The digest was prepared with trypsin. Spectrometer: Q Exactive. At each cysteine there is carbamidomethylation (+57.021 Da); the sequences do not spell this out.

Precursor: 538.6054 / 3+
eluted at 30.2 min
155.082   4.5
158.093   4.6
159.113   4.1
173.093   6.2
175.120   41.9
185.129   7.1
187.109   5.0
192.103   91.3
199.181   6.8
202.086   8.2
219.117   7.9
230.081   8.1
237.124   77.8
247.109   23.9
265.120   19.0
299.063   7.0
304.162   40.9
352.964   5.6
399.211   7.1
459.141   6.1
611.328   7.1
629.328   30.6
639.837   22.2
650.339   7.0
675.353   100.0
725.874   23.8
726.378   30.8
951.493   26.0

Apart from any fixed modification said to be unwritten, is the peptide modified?
No, none to report.

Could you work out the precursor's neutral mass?
Neutral mass: 1612.794 Da; formula: (m/z − 1.00728) × 3.

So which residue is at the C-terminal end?
Arginine (R).

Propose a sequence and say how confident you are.
YTAGNRPPQPVEER
How sure: 99%

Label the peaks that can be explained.
175.120	y1
304.162	y2
629.328	y5
951.493	y8
611.328	y10^2
639.837	y11^2
675.353	y12^2
725.874	y13^2
265.120	b2
158.093	y1-NH3
247.109	b2-H2O
237.124	a2
155.082	int(TA-H2O)
173.093	int(TA)
399.211	int(AGNR)
726.378	y13^2 M+1